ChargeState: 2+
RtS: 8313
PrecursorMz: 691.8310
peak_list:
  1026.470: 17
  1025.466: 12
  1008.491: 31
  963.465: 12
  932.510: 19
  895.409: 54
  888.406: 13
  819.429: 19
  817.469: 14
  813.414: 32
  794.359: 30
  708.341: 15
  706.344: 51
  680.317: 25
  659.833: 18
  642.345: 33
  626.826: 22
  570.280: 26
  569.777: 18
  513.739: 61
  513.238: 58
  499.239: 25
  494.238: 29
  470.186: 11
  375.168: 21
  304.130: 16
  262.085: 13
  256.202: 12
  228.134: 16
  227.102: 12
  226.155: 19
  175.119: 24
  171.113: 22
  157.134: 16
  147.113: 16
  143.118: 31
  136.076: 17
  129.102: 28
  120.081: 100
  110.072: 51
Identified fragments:
y1	175.119
y4	494.238
y5	680.317
y6	794.359
y7	895.409
y8	1008.491
b2	171.113
b3	228.134
b4	375.168
a2	143.118
parent-CH4SO(2+)	659.833
internal GGM[+15.9949]	262.085
Match: LGGM[+15.9949]LTNWSTMR, probability 99%
Modified residues: oxidation on M4; Formula: C58H95N17O18S2; Bond coverage: 8 of 11; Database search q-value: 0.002; Neutral mass: 1381.647 Da; Specificity: one end was not made by the enzyme; Stretches of unproven order: L1-G2, S9-M11

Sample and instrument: Experimental condition: organism: Synechococcus; treatment: cyanophage infection. Enzymatic digestion was performed using trypsin. Run on Q Exactive, fragmented with HCD.